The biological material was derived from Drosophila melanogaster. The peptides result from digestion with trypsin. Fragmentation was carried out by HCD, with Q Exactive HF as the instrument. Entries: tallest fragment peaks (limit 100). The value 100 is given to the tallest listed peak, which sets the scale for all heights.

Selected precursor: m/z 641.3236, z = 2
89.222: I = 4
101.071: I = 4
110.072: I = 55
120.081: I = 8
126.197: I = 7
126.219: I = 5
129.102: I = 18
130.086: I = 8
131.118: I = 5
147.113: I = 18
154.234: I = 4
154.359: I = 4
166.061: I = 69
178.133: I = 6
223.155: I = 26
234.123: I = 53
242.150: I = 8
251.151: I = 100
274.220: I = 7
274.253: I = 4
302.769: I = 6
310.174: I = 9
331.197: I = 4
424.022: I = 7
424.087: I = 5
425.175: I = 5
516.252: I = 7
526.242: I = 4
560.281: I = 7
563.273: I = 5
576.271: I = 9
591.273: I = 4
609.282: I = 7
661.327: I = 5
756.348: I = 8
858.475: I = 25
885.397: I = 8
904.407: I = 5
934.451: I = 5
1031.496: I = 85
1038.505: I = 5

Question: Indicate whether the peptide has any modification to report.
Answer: Yes, record carbamidomethylation on C4.

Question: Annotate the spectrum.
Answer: y1+ +K (147.11) | y4+ +HFE (560.28) | y5+ +T (661.33) | y7+ +C(cam)L (934.45) | y8+ +P (1031.50) | y8++ (516.25) | b2+ +IH (251.15) | y1-H2O+ (129.10) | y1-NH3+ (130.09) | y9-NH3++ (576.27) | a2+ (223.16) | PC(cam)LTH internal (609.28) | PC(cam)LTHF internal (756.35) | Imm-H (110.07) | Imm-F (120.08)

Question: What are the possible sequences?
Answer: IHPC(cam)LTHFEK [confident]

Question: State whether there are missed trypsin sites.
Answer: None.

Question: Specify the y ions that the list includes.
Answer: y1, y4, y5, y7 and y8.